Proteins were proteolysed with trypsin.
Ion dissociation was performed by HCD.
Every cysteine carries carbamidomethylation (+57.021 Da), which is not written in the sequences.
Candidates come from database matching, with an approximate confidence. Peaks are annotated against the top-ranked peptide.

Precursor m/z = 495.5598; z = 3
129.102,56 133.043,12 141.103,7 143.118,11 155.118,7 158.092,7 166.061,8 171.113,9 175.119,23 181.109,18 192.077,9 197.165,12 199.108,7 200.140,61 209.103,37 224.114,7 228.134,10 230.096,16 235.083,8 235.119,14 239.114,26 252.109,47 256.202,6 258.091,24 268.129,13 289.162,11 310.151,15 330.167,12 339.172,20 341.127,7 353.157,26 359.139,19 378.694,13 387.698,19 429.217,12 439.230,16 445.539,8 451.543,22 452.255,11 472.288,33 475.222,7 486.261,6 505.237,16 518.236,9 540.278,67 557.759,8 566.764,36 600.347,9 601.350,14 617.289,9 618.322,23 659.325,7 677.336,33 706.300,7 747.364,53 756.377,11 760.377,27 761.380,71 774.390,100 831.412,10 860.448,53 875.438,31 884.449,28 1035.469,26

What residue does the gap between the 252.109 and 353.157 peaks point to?
The distance between the peaks is 101.048, which fits the residue mass of threonine (T), 101.048.

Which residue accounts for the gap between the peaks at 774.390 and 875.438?
The peaks are 101.048 apart, matching threonine (T) with residue mass 101.048.

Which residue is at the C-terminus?
Arginine, symbol R.

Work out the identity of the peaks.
{"133.043": "immonium C(cam)", "158.092": "y1-NH3", "175.119": "y1", "224.114": "a2", "252.109": "b2", "330.167": "y5-H2O^2+", "339.172": "y5^2+", "341.127": "internal TPC-H2O", "353.157": "b3", "359.139": "internal TPC", "378.694": "y6-H2O^2+", "387.698": "y6^2+", "429.217": "y7-H2O^2+", "439.230": "y3", "518.236": "y8^2+", "540.278": "y4", "557.759": "y9-H2O^2+", "566.764": "y9^2+", "617.289": "y10^2+", "659.325": "y5-H2O", "677.336": "y5", "756.377": "y6-H2O", "774.390": "y6", "875.438": "y7", "1035.469": "y8"}

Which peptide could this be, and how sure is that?
* (carb)-AHTPCTPHTTYR (0.99)

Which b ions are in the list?
b2 and b3.

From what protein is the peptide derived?
Signal-induced proliferation-associated protein 1 (SIPA1, Q96FS4), residues 463 to 474.